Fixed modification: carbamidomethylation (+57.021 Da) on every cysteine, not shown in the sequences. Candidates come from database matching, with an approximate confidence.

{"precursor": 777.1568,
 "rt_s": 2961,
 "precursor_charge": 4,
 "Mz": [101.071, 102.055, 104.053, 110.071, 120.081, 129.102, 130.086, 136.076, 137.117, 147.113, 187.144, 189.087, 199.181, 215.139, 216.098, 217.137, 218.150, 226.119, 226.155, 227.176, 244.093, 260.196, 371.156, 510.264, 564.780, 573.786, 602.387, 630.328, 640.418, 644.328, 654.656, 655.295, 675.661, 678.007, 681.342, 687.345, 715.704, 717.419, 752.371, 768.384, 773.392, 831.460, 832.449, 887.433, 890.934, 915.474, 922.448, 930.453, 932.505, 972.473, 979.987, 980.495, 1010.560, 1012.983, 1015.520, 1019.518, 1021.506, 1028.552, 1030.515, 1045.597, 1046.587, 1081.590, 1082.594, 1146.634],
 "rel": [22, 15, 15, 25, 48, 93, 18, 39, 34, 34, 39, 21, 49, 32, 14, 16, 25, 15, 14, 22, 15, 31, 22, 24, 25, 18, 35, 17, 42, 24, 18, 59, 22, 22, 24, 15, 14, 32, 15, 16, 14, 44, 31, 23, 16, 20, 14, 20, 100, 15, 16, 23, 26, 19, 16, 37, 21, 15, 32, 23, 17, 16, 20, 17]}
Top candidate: TSLGPKGMDKMIQDGKGDVTITNDGATILK selected as M+1 (90%)
Calculated mass: 3103.5893 Da | Bond coverage: 15 of 29 | Protein: T-complex protein 1 subunit delta (CCT4, P50991) | Location: 50-79 | Organism: Homo sapiens | Order taken from the database: T1-S2, L3-D9, Q13-D18, G25-T27
Annotation:
101.071 → Q immonium
104.053 → M immonium
129.102 → y1-H2O
130.086 → y1-NH3
147.113 → y1
187.144 → y3 2+
189.087 → b2
244.093 → DGA internal
260.196 → y2
564.780 → b11-H2O 2+
573.786 → b11 2+
602.387 → y6
630.328 → b12 2+
687.345 → b20 3+
717.419 → y7
831.460 → y8
887.433 → b9
915.474 → y9-NH3
930.453 → b18 2+
932.505 → y9
979.987 → b19 2+
980.495 → b19 2+ isotope
1015.520 → b10
1021.506 → b20-H2O 2+
1028.552 → y10-NH3
1030.515 → b20 2+
1045.597 → y10
1146.634 → y11

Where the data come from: Sampled organism(s): Homo sapiens. Sample conditions: material: cell lysate; method: SILAC, Q Exactive; silac pair: MCF-10A vs MCF-7. enzyme=trypsin. Frag. method: HCD.